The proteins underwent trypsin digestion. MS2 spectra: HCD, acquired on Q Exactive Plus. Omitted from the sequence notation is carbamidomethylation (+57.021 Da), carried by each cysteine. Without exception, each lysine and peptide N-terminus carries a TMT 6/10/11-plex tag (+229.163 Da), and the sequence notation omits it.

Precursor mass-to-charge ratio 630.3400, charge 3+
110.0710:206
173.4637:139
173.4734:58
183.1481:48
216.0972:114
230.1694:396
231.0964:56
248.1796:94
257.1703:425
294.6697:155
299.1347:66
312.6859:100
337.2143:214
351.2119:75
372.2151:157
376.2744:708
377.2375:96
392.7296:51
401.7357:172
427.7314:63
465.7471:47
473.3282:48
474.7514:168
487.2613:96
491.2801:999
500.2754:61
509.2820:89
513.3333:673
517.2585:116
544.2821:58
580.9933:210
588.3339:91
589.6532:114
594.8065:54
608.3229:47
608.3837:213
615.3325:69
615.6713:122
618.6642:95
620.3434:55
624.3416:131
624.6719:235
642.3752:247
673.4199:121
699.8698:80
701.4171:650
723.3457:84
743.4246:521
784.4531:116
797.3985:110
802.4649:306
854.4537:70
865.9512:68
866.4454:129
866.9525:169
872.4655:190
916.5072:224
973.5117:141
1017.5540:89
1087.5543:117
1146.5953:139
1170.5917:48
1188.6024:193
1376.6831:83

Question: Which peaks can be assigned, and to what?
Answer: imm. H = 110.0710, TN internal = 216.0972, tag ion = 230.1694, TE internal = 231.0964, y2^2 = 257.1703, y3-18^2 = 312.6859, y4^2 = 372.2151, y1 = 376.2744, b1 = 377.2375, y5-18^2 = 427.7314, y6^2 = 487.2613, b2 = 491.2801, y2 = 513.3333, y7^2 = 544.2821, b3 = 588.3339, y8^2 = 594.8065, precursor-18^3 = 624.3416, precursor-17^3 = 624.6719, y3 = 642.3752, a4 = 673.4199, y10^2 = 699.8698, b4 = 701.4171, y4 = 743.4246, b5-18 = 784.4531, b5 = 802.4649, y5-18 = 854.4537, y5 = 872.4655, b6 = 916.5072, y6 = 973.5117, b7 = 1017.5540, y7 = 1087.5543, b8 = 1146.5953, y8-18 = 1170.5917, y8 = 1188.6024, b10 = 1376.6831

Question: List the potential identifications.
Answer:
* FNPITNTETEHK 99%

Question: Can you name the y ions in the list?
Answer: y1, y2, y3, y4, y5, y6, y7, y8 and y10.